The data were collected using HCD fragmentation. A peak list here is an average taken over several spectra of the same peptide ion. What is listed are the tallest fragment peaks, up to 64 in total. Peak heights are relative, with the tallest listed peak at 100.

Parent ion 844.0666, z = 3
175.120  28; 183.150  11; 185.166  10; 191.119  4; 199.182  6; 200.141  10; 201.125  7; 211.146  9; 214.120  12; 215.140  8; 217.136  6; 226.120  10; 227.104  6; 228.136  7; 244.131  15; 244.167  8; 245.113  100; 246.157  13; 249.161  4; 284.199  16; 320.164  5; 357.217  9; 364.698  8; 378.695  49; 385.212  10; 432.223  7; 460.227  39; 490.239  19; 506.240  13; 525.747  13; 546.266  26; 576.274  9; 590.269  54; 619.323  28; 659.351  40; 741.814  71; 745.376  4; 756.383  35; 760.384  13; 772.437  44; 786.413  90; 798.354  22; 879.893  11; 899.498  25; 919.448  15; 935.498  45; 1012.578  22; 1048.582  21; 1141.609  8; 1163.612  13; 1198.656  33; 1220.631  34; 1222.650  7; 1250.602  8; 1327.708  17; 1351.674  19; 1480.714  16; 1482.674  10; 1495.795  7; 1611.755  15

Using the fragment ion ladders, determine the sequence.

The 3+ precursor ion, m/z 844.0666, has neutral mass 2529.178 Da.

y ladder from the C-terminus, baseline water + proton = 19.018:
y1 175.120: +156.102 = R
y2 246.157: +71.037 = A
y? 432.223: +186.066 = tentatively W, or A + D, or E + G, order unknown
y? 546.266: +114.043 = N
y? 659.351: +113.085 = L/I
y? 772.437: +113.086 = L/I
y? 935.498: +163.061 = Y
y? 1048.582: +113.084 = L/I
y? 1163.612: +115.030 = D
y? 1220.631: +57.019 = G
y? 1351.674: +131.043 = M
y? 1480.714: +129.040 = E
y? 1611.755: +131.041 = M
Subtract the last y ion from the whole peptide (MH+): 918.43 = a gap, not read here

b series, N-terminal end first, starting from the mass of a proton (1.007):
b? 506.240: +505.233 = a gap, not read here
b? 619.323: +113.083 = L/I
b? 756.383: +137.060 = H
b? 919.448: +163.065 = Y

Combined: (505.233 Da)LHYMEMGDLYLLN(186.066 Da)AR. These steps give only the mass of each gap. Any L could be I.

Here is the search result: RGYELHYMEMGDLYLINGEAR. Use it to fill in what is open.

505.233 = RGYE (calculated 505.228)
186.066 = GE (calculated 186.064)
Total: 2529.178 Da calculated, 2529.178 Da from the precursor.

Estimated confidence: very high
Assigned peaks: 175.120 = y1, 200.141 = internal-IN-CO, 228.136 = internal-IN, 246.157 = y2, 378.695 = b6^2, 432.223 = y4, 460.227 = b7^2, 506.240 = b4, 525.747 = b8^2, 546.266 = y5, 590.269 = b9^2, 619.323 = b5, 659.351 = y6, 741.814 = b12^2, 756.383 = b6, 772.437 = y7, 798.354 = b13^2, 879.893 = b14^2, 919.448 = b7, 935.498 = y8, 1048.582 = y9, 1163.612 = y10, 1220.631 = y11, 1351.674 = y12, 1480.714 = y13, 1611.755 = y14